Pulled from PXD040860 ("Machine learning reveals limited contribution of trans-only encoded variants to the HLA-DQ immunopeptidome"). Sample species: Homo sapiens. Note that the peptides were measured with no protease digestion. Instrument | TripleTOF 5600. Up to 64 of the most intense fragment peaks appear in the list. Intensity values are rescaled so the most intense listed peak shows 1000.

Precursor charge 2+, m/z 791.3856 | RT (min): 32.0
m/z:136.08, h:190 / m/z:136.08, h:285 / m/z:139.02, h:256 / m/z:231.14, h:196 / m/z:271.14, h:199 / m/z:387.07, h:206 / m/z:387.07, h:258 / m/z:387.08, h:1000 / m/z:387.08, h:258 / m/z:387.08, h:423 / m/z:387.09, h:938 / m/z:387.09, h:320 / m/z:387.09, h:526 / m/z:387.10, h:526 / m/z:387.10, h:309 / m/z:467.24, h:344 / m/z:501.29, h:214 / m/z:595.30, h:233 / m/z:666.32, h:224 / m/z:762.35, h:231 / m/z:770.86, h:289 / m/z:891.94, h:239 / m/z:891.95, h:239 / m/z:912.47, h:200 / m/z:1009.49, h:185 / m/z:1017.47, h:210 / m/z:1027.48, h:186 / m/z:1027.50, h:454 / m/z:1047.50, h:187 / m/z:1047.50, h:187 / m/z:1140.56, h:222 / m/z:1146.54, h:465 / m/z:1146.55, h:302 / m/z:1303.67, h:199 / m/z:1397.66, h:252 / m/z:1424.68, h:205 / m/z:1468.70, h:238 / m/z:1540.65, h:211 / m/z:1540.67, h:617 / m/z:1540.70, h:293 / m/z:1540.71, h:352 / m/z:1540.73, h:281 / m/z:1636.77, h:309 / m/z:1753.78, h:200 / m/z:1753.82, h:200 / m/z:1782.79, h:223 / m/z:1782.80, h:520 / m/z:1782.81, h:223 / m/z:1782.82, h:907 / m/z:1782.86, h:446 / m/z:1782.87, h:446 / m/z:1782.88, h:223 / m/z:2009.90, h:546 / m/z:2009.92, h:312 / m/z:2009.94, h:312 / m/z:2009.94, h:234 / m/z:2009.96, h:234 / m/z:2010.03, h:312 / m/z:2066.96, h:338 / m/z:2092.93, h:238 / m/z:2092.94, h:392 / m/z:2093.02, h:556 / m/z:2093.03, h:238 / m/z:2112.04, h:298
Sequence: IHSEQAVFDIYYP [90%]
Bond coverage: 8 of 12
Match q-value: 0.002
Protein match: CD166 antigen (ALCAM, Q13740)
Residues: 233-245
Species: Homo sapiens
Neutral mass: 1580.757 Da
Ion assignments:
b4: 467.24
y12: 1468.70
b5: 595.30
b6: 666.32
b10: 1140.56
b8: 912.47
b11: 1303.67
immonium Y: 136.08
b9: 1027.48
b9-H2O: 1009.49